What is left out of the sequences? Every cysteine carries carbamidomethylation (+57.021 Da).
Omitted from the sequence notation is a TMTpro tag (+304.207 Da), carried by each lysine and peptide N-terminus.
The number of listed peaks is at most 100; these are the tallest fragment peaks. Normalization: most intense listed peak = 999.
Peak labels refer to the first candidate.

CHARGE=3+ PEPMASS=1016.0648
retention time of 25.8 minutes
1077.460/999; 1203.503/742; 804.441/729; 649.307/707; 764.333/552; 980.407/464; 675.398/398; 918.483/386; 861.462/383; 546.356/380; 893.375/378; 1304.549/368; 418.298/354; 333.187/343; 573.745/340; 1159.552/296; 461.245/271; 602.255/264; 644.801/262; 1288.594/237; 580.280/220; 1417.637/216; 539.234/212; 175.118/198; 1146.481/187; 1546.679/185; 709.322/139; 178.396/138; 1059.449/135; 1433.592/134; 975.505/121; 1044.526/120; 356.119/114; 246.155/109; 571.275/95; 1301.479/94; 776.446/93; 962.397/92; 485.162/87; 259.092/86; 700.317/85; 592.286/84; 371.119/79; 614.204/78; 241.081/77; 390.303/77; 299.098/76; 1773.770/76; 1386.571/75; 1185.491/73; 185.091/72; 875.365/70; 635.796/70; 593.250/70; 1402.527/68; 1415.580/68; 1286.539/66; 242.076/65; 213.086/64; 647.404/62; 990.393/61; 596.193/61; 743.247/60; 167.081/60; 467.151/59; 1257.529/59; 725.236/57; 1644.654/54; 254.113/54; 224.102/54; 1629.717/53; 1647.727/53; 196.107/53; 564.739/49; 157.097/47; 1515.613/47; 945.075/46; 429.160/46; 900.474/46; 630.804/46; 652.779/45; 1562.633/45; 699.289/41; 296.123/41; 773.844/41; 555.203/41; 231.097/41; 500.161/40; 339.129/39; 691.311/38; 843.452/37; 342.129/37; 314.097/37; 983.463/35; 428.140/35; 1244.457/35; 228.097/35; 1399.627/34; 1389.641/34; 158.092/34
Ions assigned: y1 +R (175.118); y2 +A (246.155); y3 +S (333.187); y4 +Q (461.245); y5 +M (592.286); y6 +G (649.307); y7 +D (764.333); y8 +E (893.375); y9 +S (980.407); y10 +P (1077.460); y10²⁺ (539.234); y11 +S(+79.97) (1244.457); y12 +G (1301.479); y13 +T (1402.527); b1 +L (418.298); b2 +Q (546.356); b3 +E (675.398); b4 +E (804.441); b5 +G (861.462); b6 +G (918.483); b7 +G (975.505); b9 +S(+79.97)D (1257.529); b10 +E (1386.571); b11 +E (1515.613); b12 +E (1644.654); y1-NH3 (158.092); y8-H2O (875.365); y9-H2O (962.397); y10-H2O (1059.449); y11-H3PO4 (1146.481); y11-H3PO4²⁺ (573.745); y12-H3PO4 (1203.503); y12-H3PO4²⁺ (602.255); y13-H3PO4 (1304.549); y13-H3PO4²⁺ (652.779); y14-H3PO4 (1433.592); y15-H3PO4 (1562.633); b5-H2O (843.452); b6-H2O (900.474); b8-H3PO4 (1044.526); b9-H3PO4 (1159.552); b10-H3PO4 (1288.594); b11-H3PO4 (1417.637); b12-H3PO4 (1546.679); b13-H3PO4 (1647.727); a1 (390.303); a3 (647.404); a4 (776.446); internal PS-CO (157.097); internal PS-H2O (167.081); internal PS (185.091); internal ET-H2O (213.086); internal ET (231.097); internal EE-H2O (241.081); internal EE (259.092); internal PSED (429.160)
Leading candidate: LQEEGGGS(+79.97)DEEETGS(+79.97)PSEDGMQSAR
Estimated probability: 0.99
Next best: none
Modified residues: phosphorylation on S8 and phosphorylation on S15 | Theoretical neutral mass: 3045.1756 Da | Precursor error: -1.0 ppm | Explained intensity: 80% | Bonds covered: 23 of 24 | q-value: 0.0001 | Neutral mass: 3045.173 Da | Stretches of unproven order: S8-D9

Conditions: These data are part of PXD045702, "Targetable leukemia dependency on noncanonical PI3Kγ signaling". The origin of the sample is Homo sapiens. Sample details: extract: phosphopeptide enrichment (Fe-NTA). Enzyme: trypsin. MS2 spectra: HCD, acquired on Orbitrap Fusion Lumos.